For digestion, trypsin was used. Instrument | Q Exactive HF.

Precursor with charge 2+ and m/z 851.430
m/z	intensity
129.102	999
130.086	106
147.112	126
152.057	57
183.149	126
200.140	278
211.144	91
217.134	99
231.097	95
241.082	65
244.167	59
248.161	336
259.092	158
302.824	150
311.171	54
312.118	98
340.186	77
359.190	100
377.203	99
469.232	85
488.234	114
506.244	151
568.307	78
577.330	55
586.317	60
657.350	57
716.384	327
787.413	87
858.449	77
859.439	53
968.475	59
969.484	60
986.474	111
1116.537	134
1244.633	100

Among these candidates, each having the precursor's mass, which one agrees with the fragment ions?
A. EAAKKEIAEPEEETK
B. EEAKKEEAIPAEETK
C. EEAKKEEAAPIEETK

EEAKKEEAAPIEETK, labeled C. Compare the matched b and y ions: 5 for A, 10 for B and 12 for C.

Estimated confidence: 0.99
Identified fragments: y1-H2O = 129.10, y2 = 248.16, y6 = 716.38, internal-AK = 200.14, b2 = 259.09, y4 = 506.24, y10 = 1116.54, internal-PI-CO = 183.15, y1 = 147.11, y4-H2O = 488.23, b9 = 986.47, y1-NH3 = 130.09, y3-H2O = 359.19, y11 = 1244.63, y3 = 377.20, b3-H2O = 312.12, a2 = 231.10, internal-PI = 211.14, y7 = 787.41, b5-H2O = 568.31, y8 = 858.45, internal-PIE = 340.19, b2-H2O = 241.08, y9-H2O = 969.48, b5 = 586.32, b9-H2O = 968.48